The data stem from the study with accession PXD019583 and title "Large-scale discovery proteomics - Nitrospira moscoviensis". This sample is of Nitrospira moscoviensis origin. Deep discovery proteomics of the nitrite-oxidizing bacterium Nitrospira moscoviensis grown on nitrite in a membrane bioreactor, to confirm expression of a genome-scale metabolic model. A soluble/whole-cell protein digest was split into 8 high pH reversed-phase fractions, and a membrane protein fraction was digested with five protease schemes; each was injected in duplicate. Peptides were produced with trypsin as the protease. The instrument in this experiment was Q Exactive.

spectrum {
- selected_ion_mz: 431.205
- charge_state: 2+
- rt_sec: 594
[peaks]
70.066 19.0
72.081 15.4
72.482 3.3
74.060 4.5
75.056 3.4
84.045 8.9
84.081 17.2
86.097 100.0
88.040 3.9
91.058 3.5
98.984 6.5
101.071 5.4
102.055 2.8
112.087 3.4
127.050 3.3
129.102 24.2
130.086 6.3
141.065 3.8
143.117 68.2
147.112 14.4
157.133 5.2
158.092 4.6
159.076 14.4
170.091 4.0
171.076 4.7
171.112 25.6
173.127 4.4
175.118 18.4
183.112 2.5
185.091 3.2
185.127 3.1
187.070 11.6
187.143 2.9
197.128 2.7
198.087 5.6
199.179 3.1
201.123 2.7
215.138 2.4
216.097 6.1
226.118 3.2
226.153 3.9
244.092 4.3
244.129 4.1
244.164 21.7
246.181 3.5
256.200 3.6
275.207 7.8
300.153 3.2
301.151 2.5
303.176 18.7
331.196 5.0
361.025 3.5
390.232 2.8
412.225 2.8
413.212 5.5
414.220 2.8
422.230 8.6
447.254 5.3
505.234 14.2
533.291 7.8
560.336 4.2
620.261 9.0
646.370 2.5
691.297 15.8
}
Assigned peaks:
| m/z | ion |
|---|---|
| 175.118 | y1 +R |
| 303.176 | y3 +AG |
| 505.234 | y5 +SD |
| 620.261 | y6 +D |
| 691.297 | y7 +A |
| 171.112 | b2 +GL |
| 158.092 | y1-NH3 |
| 143.117 | a2 |
| 157.133 | int. LA-CO |
| 159.076 | int. AD-CO |
| 185.127 | int. LA |
| 187.070 | int. AD |
| 244.092 | int. DAG |
| 300.153 | int. LAD |
| 86.097 | immonium L/I |
| 88.040 | immonium D |
| 112.087 | immonium R-NH3 |
Peptide candidates:
1. GLADSDAGR (confidence 99%)
Formula: C33H56N12O15 | Theoretical neutral mass: 860.3988 Da | Bonds covered: 5 of 8 | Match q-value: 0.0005 | From protein: Uncharacterized protein (NITMOv2_1421, A0A0K2GA71) | Protein's organism: Nitrospira moscoviensis | Order not fixed by the main ion series: G1-L2, S5-D6, A7-G8